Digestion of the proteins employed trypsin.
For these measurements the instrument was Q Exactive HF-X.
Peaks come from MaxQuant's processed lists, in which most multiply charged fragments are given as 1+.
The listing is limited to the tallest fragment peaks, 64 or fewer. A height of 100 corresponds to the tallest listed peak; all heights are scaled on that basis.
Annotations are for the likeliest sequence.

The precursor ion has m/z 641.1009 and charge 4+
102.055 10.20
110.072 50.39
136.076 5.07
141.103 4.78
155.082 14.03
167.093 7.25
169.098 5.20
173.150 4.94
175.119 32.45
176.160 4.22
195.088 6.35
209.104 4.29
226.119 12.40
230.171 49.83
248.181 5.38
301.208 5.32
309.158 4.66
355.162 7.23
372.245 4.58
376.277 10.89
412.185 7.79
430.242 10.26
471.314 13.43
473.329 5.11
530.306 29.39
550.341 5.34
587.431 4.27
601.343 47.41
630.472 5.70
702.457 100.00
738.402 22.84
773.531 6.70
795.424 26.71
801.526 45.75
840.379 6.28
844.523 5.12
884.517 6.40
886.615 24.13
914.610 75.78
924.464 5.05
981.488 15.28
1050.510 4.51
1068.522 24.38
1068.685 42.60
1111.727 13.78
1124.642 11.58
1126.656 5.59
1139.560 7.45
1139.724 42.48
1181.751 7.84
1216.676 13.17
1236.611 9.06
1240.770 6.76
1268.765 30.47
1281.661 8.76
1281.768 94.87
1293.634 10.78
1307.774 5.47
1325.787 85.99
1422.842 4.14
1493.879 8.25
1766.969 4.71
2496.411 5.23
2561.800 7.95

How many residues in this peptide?
Residue count: 22.

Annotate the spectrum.
175.12 y1 +R; 530.31 y5; 601.34 y6 +A; 738.40 y7 +H; 795.42 y8 +G; 924.46 y9 +E; 981.49 y10 +G; 1068.52 y11 +S; 1139.56 y12 +A; 1236.61 y13 +P; 1293.63 y14 +G; 587.43 b1 +[TMT6plex]-K[TMT6plex]; 702.46 b2 +D; 801.53 b3 +V; 914.61 b4 +L; 1068.69 b6 +PG; 1139.72 b7 +A; 1268.77 b8 +E; 1325.79 b9 +G; 1422.84 b10 +P; 1493.88 b11 +A; 1766.97 b14 +SGE; 1050.51 y11-H2O; 1307.77 b9-H2O; 773.53 a3; 886.62 a4; 1111.73 a7; 1240.77 a8; 141.10 internal-PA-CO; 155.08 internal-PG; 167.09 internal-GH-CO; 169.10 internal-PA; 195.09 internal-GH; 209.10 internal-HA; 226.12 internal-PGA; 355.16 internal-PGAE; 412.19 internal-PGAEG; 102.06 imm E; 110.07 imm H; 230.17 whole tag

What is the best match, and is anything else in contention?
[TMT6plex]-K[TMT6plex]DVLPGAEGPASGEGHAGNLAR
Estimated probability: 0.99